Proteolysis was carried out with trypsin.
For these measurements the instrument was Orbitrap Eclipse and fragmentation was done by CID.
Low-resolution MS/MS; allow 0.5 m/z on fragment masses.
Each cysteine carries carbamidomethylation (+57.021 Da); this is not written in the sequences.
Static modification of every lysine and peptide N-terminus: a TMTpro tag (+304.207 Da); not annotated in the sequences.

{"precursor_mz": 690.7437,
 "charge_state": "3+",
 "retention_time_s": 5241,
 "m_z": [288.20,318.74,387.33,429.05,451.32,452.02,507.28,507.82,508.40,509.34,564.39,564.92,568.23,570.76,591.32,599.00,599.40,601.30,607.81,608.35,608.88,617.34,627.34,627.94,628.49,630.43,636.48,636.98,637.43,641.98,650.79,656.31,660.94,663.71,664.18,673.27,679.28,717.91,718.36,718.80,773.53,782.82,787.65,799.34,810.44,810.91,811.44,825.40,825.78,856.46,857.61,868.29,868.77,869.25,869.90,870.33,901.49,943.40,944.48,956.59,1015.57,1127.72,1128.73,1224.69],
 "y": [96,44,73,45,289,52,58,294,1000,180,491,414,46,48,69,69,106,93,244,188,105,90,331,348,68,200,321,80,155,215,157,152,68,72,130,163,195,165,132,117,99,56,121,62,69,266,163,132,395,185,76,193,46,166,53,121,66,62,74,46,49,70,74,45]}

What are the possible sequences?
* QQVIQLLSGYQGK, 0.99

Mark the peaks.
{"451.32": "y1", "508.40": "y2", "318.74": "y3^2", "799.34": "y4", "856.46": "y5", "429.05": "y5^2", "943.40": "y6", "773.53": "b4", "901.49": "b5", "507.82": "b6^2", "1127.72": "b7", "564.39": "b7^2", "607.81": "b8^2", "717.91": "b10^2", "599.00": "b8-H2O^2", "627.34": "b9-H2O^2", "636.48": "y3 or b9^2", "509.34": "y2 13C", "857.61": "y5 13C"}

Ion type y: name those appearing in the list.
y1, y2, y3, y4, y5 and y6.

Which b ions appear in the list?
b4, b5, b6, b7, b8 and b10.

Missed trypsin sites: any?
Zero.